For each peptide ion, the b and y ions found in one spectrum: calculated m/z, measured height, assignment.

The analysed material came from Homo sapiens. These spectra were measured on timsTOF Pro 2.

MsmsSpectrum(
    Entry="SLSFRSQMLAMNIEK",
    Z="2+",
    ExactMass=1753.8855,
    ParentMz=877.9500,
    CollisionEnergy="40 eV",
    x=[276.155, 389.239, 503.282, 634.323, 705.360, 806.416, 937.456, 1121.577, 1252.618, 1366.661, 1608.787],
    y=[88, 68, 90, 100, 82, 97, 58, 54, 47, 25, 70],
    assignment=["y2+", "y3+", "y4+", "y5+", "y6+", "b7+", "b8+", "b10+", "b11+", "b12+", "b14+"]
)

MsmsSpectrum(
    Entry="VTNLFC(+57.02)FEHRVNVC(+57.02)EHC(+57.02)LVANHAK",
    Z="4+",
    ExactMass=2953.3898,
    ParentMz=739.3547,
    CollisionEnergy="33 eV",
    x=[315.166, 428.250, 469.252, 540.289, 575.319, 639.357, 735.349, 752.441, 825.896, 882.418, 888.919, 912.472, 953.440, 1021.970, 1049.531, 1110.531],
    y=[49, 53, 48, 43, 51, 38, 100, 32, 64, 67, 45, 75, 63, 54, 25, 28],
    assignment=["b3+", "b4+", "y4+", "y5+", "b5+", "y6+", "b6+", "y7+", "y14++", "b7+", "b14++", "y8+", "b15++", "b16++", "y9+", "y18++"]
)

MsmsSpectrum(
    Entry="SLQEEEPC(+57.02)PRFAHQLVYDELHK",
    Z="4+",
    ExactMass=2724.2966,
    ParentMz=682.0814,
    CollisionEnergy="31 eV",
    x=[329.182, 458.225, 572.803, 641.325, 716.310, 750.386, 804.389, 903.457, 1005.504, 1100.510],
    y=[74, 58, 30, 89, 77, 100, 77, 59, 74, 97],
    assignment=["b3+", "b4+", "y9++", "y5+", "b6+", "y12++", "y6+", "y7+", "y16++", "b18++"]
)

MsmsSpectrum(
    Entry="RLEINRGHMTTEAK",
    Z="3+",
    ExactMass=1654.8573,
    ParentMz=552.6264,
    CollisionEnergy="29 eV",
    x=[347.193, 391.735, 488.775, 549.288, 554.296, 655.343, 719.865, 750.385, 755.383],
    y=[6, 61, 35, 29, 100, 27, 85, 60, 69],
    assignment=["y3+", "b6++", "b8++", "y5+", "b9++", "b11++", "b12++", "y13++", "b13++"]
)

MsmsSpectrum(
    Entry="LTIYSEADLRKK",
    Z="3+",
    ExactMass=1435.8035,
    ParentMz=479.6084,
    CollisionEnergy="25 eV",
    x=[430.253, 473.769, 544.393, 555.301, 611.843, 659.420, 662.367, 707.361, 730.457, 859.500, 946.532, 1109.595],
    y=[64, 70, 7, 100, 54, 39, 28, 37, 34, 18, 52, 21],
    assignment=["y7++", "y8++", "y4+", "y9++", "y10++", "y5+", "y11++", "b6+", "y6+", "y7+", "y8+", "y9+"]
)